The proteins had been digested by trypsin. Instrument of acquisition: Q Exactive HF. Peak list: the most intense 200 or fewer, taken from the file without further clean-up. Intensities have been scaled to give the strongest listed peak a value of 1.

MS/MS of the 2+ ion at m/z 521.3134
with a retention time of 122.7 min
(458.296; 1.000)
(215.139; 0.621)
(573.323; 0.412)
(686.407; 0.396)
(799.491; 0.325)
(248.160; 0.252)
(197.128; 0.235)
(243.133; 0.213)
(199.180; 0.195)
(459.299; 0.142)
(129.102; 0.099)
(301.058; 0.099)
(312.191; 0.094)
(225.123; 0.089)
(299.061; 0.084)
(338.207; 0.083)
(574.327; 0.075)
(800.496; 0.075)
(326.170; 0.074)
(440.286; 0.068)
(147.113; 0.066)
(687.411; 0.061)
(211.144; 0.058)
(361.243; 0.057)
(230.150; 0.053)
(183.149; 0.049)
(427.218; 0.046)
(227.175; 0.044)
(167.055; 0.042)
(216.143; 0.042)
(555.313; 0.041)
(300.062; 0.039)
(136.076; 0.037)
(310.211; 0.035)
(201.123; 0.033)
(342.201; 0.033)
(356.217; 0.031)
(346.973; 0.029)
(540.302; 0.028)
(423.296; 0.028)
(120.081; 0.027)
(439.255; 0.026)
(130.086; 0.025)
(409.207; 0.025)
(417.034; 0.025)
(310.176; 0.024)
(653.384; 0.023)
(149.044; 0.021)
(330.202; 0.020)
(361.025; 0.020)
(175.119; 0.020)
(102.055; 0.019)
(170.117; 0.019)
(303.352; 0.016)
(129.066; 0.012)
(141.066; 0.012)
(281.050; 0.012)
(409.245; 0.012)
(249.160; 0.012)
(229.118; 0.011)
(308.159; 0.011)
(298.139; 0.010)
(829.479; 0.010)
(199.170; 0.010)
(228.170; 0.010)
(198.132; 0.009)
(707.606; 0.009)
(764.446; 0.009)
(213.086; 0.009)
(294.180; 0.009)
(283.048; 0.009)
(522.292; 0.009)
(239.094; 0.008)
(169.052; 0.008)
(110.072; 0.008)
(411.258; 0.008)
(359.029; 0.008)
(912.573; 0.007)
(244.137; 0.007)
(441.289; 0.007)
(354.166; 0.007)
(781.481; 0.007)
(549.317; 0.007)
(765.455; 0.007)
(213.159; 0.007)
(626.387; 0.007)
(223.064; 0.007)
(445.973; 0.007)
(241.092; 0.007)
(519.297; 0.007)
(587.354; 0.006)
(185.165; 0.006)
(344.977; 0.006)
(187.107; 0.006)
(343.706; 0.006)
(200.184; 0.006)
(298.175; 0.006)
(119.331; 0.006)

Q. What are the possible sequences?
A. ELLIDPLTK
Est. probability: 99%

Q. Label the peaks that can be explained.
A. a1 102.055, y1-H2O 129.102, y1-NH3 130.086, y1 147.113, int PL-CO 183.149, int LL-CO 199.180, int LL-CO isotope 200.184, int ID-CO 201.123, int PL 211.144, int DP 213.086, a2 215.139, a2 isotope 216.143, b2-H2O 225.123, int LL 227.175, int ID 229.118, y2-H2O 230.150, b2 243.133, b2 isotope 244.137, y2 248.160, int PLT-H2O 294.180, int PLT 312.191, int IDP 326.170, b3-H2O 338.207, int LID 342.201, y6 2+ 343.706, b3 356.217, y3 361.243, int DPLT 427.218, int LIDP 439.255, y4-H2O 440.286, y4-H2O isotope 441.289, y4 458.296, y4 isotope 459.299, y5-H2O 555.313, y5 573.323, y5 isotope 574.327, y6 686.407, y6 isotope 687.411, y7-H2O 781.481, y7 799.491, y7 isotope 800.496, y8 912.573